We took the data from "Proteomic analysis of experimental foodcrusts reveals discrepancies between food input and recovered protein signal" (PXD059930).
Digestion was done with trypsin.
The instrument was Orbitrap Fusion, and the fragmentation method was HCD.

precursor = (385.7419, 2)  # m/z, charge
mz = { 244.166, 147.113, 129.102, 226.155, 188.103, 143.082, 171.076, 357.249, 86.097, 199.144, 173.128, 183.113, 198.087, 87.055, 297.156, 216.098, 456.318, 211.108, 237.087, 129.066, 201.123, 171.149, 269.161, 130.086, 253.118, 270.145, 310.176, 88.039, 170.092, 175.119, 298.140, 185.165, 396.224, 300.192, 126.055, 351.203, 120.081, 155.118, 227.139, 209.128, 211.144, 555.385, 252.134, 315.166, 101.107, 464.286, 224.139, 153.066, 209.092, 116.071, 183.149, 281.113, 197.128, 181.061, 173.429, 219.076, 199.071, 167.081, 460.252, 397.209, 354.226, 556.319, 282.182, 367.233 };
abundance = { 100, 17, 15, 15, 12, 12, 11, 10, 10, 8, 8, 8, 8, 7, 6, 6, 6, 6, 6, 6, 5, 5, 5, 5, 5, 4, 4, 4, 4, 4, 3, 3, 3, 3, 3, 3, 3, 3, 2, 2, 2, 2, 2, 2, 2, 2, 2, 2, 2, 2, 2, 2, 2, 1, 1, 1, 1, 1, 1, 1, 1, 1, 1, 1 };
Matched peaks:
147.11,y1 +K
244.17,y2 +P
357.25,y3 +I
456.32,y4 +V
555.39,y5 +V
216.10,b2 +NT
315.17,b3 +V
129.10,y1-H2O
130.09,y1-NH3
226.16,y2-H2O
227.14,y2-NH3
198.09,b2-H2O
199.07,b2-NH3
297.16,b3-H2O
298.14,b3-NH3
396.22,b4-H2O
397.21,b4-NH3
87.06,a1
188.10,a2
171.15,int(VV-CO)
173.13,int(TV-CO)
183.11,int(TV-H2O)
183.15,int(IP-CO)
199.14,int(VV)
201.12,int(TV)
211.14,int(IP)
282.18,int(TVV-H2O)
300.19,int(TVV)
86.10,immonium L/I
101.11,immonium K
Rank 1: NTVVIPK (0.99)
Modified residues: none
Elemental formula: C35H63N9O10
Explained intensity: 72%
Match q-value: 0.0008
From protein: NADP-dependent oxidoreductase domain-containing protein (BVRB_011630, A0A0J8B2F5)